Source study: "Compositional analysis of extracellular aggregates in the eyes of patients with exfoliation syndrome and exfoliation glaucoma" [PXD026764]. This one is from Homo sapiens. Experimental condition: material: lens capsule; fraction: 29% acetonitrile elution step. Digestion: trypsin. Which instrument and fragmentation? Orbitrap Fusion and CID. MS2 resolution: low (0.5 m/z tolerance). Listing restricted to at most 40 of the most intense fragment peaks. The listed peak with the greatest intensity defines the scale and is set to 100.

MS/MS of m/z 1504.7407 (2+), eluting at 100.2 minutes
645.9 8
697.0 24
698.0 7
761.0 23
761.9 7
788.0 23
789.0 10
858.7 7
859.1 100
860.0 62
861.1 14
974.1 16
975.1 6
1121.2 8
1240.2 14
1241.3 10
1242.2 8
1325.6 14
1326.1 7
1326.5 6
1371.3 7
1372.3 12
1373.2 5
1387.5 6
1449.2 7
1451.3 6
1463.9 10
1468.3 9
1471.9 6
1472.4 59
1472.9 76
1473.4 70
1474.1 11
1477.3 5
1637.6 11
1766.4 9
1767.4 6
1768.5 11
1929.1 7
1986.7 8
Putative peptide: [+229.1629]-M[+15.9949]VAVN[+0.9840]YVGEELWSYFN[+0.9840]APWEK[+229.1629]
Est. probability: 60%
Lower-ranked matches: none
Precursor neutral mass: 3007.467 Da
Peak assignments:
645.9 8 = b4
697.0 24 = n/a
698.0 7 = n/a
761.0 23 = b5
761.9 7 = b5 isotope
788.0 23 = y4
789.0 10 = y4 isotope
858.7 7 = n/a
859.1 100 = y5
860.0 62 = y5 isotope
861.1 14 = n/a
974.1 16 = y6
975.1 6 = y6 isotope
1121.2 8 = y7
1240.2 14 = n/a
1241.3 10 = n/a
1242.2 8 = n/a
1325.6 14 = n/a
1326.1 7 = n/a
1326.5 6 = n/a
1371.3 7 = y9
1372.3 12 = n/a
1373.2 5 = n/a
1387.5 6 = n/a
1449.2 7 = n/a
1451.3 6 = b11
1463.9 10 = n/a
1468.3 9 = n/a
1471.9 6 = n/a
1472.4 59 = n/a
1472.9 76 = n/a
1473.4 70 = n/a
1474.1 11 = n/a
1477.3 5 = n/a
1637.6 11 = b12
1766.4 9 = n/a
1767.4 6 = n/a
1768.5 11 = n/a
1929.1 7 = n/a
1986.7 8 = n/a